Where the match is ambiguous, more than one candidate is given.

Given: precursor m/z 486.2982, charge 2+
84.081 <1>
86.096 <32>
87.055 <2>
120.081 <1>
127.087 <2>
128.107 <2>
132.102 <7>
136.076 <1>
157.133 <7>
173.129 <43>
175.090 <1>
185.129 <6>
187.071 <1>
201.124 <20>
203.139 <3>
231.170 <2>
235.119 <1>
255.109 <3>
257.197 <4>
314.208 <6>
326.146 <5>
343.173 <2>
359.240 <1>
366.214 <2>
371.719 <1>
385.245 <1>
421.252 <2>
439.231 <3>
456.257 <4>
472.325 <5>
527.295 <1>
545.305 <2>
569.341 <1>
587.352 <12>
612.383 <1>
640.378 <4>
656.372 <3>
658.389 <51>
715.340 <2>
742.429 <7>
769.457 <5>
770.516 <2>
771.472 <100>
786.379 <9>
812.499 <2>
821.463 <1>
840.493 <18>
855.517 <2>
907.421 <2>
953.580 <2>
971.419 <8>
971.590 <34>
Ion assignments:
y7	771.472
y6	658.389
a2	173.129
p	971.590
Imm-L/I	86.096
b2	201.124
b8	840.493
y5	587.352
y1	132.102
b3	314.208
y2-H2O	185.129
b7	769.457
y4	472.325
IADR internal	456.257
y6-H2O	640.378
y2	203.139
b6	656.372
a8	812.499
ADR internal	343.173
y5-H2O	569.341
AD internal	187.071
b4	385.245
Shortlist: {"SIIADRIAL": "99%"}
Modified residues: none; Molecular formula: C43H78N12O13; Calculated monoisotopic mass: 970.5811 Da; Explained intensity: 82%; Backbone bonds with an ion: 7 of 8; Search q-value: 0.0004; Order taken from the database: S1-I2

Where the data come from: Organism(s): Homo sapiens. Sample conditions: run type: fraction series; strain: SK-N-MC expressing HLA-A*02:01; material: cells; health: Ewing sarcoma; treatment: untreated; extract: HLA class I peptides (bb7.2 immunoprecipitation); fraction: 5. The workflow contained no protease digestion step. The mass spectrometer was Orbitrap Fusion.